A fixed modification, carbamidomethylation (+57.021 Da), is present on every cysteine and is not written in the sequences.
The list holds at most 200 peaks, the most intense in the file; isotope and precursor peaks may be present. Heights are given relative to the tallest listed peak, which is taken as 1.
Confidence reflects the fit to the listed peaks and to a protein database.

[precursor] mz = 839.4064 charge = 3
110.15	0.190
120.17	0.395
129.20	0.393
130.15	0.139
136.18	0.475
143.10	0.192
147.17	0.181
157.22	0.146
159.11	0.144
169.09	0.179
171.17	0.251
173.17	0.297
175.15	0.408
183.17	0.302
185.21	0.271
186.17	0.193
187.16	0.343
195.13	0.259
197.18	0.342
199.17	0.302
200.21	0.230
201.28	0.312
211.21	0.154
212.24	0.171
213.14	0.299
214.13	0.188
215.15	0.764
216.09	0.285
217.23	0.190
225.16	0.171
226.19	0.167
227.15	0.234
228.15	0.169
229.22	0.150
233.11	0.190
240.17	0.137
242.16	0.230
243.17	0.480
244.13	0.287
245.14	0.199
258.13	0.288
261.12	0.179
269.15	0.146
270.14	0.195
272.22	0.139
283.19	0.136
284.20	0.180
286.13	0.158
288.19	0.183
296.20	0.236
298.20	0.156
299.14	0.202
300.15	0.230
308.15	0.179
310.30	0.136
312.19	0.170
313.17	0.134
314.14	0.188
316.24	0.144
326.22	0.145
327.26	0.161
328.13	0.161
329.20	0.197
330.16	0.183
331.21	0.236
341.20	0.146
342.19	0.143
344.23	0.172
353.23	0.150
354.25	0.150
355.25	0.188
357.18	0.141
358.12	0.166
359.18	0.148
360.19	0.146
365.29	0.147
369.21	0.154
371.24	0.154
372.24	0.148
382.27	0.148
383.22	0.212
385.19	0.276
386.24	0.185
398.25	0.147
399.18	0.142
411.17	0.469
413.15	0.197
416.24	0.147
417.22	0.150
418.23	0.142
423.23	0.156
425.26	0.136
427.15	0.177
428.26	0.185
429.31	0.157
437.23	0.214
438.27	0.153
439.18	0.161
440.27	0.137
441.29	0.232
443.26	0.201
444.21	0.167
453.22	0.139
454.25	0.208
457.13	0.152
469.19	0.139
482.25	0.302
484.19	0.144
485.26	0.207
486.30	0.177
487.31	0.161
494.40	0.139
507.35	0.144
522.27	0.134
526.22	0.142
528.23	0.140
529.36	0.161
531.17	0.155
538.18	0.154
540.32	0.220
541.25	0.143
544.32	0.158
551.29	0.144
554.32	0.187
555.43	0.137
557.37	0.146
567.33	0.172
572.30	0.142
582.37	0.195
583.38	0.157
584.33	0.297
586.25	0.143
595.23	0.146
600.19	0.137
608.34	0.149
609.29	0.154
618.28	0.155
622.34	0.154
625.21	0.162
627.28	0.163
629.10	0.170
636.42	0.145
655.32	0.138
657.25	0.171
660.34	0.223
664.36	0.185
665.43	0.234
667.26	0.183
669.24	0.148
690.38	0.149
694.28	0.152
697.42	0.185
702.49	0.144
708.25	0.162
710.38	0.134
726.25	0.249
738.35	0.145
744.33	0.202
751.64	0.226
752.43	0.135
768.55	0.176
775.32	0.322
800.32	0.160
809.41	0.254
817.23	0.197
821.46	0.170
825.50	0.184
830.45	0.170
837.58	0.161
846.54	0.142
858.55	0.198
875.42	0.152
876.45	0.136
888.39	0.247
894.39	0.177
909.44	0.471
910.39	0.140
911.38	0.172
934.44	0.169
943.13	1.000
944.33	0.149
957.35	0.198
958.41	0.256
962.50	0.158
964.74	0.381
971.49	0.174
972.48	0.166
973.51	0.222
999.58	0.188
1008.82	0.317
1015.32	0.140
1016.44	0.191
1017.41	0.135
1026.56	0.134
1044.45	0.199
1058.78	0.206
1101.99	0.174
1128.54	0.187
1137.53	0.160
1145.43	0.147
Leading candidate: ELADAAQTVDDLEEKLDELQDR (firm, 99%)
Calculated monoisotopic mass: 2515.1926 Da | Intensity explained: 12% | Cleavages seen: 11 of 21 | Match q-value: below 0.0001 | Order not shown by the fragments: E1-L2, D4-A5, A6-Q7, V9-E14, L19-D21
Peak identities: 175.15 = y1; 215.15 = a2; 243.17 = b2; 314.14 = b3; 411.17 = b4-H2O; 482.25 = b5-H2O; 531.17 = y4; 660.34 = y5; 775.32 = y6; 800.32 = b8; 888.39 = y7; 909.44 = y15++; 1008.82 = y17++; 1016.44 = y8; 1017.41 = y8 isotope

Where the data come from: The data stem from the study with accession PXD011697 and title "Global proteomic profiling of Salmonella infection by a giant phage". The sample was obtained from Salmonella phage SPN3US. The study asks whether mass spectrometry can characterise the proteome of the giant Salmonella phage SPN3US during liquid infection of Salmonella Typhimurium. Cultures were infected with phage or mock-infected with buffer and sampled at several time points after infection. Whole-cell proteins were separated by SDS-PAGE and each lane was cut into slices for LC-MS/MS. Sample conditions: material: cells; medium: M9CA medium with glucose. The peptides come from proteins digested with trypsin. Note that the instrument was Orbitrap Fusion Lumos. Fragment masses are of low resolution, good to about 0.5 m/z.